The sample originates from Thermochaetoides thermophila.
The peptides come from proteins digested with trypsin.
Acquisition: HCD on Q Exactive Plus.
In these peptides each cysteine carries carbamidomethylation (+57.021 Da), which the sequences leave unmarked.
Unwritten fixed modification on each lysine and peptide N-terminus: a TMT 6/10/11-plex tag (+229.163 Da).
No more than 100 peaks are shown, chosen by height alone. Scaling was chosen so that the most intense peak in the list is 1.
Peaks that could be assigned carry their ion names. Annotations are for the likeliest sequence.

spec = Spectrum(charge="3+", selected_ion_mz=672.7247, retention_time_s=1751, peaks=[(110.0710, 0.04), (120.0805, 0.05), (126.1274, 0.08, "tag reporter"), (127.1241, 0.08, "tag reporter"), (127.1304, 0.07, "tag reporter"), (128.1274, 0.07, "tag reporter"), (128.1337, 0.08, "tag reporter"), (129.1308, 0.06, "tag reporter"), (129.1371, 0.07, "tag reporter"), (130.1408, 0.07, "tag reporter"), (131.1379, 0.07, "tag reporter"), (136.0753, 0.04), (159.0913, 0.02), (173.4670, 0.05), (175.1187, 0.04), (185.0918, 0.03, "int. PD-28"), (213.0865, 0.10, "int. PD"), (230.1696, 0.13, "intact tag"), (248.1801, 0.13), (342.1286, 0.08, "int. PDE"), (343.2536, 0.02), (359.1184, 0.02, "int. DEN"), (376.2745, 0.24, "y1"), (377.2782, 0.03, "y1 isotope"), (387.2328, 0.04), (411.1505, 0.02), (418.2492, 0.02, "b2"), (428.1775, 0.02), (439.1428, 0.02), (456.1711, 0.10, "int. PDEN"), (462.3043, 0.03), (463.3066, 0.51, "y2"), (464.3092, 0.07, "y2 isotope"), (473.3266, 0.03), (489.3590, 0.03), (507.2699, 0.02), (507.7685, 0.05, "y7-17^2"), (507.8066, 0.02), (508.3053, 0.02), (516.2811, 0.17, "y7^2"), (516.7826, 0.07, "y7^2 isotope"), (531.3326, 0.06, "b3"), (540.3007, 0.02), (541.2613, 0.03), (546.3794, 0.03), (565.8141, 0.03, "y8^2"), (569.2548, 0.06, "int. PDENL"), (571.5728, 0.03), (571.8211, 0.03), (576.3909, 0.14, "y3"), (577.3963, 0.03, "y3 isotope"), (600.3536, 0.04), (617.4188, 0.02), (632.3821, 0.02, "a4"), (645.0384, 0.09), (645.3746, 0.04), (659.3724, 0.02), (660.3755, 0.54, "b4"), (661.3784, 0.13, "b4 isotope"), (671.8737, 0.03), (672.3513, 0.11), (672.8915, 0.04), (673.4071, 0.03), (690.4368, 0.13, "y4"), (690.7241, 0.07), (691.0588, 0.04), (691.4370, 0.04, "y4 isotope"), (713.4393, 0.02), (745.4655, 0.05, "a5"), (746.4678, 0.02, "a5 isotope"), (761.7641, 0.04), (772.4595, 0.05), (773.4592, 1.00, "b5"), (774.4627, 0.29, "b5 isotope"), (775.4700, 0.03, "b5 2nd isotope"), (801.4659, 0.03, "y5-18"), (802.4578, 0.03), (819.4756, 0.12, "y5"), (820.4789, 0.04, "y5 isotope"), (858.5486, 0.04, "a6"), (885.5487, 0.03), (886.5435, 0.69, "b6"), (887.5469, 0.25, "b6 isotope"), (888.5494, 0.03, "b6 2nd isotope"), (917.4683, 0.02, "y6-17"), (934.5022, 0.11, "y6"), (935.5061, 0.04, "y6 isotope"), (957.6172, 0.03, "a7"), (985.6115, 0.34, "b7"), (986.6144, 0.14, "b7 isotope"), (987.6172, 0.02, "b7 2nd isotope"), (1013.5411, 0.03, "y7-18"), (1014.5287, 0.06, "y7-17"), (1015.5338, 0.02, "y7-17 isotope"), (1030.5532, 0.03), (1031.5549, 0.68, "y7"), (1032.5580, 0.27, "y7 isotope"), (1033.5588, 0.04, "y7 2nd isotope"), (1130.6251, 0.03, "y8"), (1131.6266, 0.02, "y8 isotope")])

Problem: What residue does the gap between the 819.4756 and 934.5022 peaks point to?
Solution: A gap of 115.0266 fits aspartate (D), residue mass 115.0269.

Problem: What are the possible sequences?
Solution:
- STLELIVPDENLSK	very high

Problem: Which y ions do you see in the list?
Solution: y1, y2, y3, y4, y5, y6, y7 and y8.